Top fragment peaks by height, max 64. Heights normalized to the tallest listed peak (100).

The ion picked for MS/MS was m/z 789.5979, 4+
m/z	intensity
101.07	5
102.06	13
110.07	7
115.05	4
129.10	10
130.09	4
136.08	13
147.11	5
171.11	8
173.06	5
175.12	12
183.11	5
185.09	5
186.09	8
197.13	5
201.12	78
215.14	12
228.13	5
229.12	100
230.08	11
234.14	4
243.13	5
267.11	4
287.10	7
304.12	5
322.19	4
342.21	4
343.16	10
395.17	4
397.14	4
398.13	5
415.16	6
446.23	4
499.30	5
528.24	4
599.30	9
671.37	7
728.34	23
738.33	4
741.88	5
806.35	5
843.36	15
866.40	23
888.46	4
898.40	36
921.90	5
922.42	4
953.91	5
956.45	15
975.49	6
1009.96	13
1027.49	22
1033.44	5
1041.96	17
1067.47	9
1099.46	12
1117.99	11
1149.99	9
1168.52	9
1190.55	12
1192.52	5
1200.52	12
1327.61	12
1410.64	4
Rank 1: VEIGGDGQTTDGTEPSHM[+15.9949]HYALDENYFR - 99%
Elemental formula: C134H195N37O50S
Monoisotopic mass: 3154.3574 Da
Precursor error: +1.6 ppm
Intensity explained: 83%
Backbone bonds with an ion: 16 of 27
Precursor neutral mass: 3154.362 Da
Fragment assignments: 101.07 (Imm-Q), 102.06 (Imm-E), 110.07 (Imm-H), 115.05 (int GG), 136.08 (Imm-Y), 171.11 (int IG), 173.06 (int GD), 175.12 (y1), 185.09 (int PS), 186.09 (int GQ), 201.12 (a2), 215.14 (int EI-CO), 228.13 (int IGG), 229.12 (b2), 230.08 (int GGD), 243.13 (int EI), 287.10 (int GGDG), 322.19 (y2), 342.21 (b3), 343.16 (int IGGD), 728.34 (y5), 806.35 (y12^2), 843.36 (y6), 866.40 (y14-CH4SO^2), 898.40 (y14^2), 953.91 (y15-H2O^2), 956.45 (y7), 1009.96 (y17-CH4SO^2), 1027.49 (y8), 1033.44 (y17-NH3^2), 1041.96 (y17^2), 1067.47 (y18-CH4SO^2), 1099.46 (y18^2), 1117.99 (y19-CH4SO^2), 1149.99 (y19^2), 1168.52 (y20-CH4SO^2), 1190.55 (y9), 1200.52 (y20^2), 1327.61 (y10), 1410.64 (y11-CH4SO)

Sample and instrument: Sampled organism(s): Homo sapiens. The sample: strain: VCaP; material: prostate cancer cell line. Digestion was done with trypsin. The measurements used Q Exactive Plus as the mass spectrometer and HCD for fragmentation.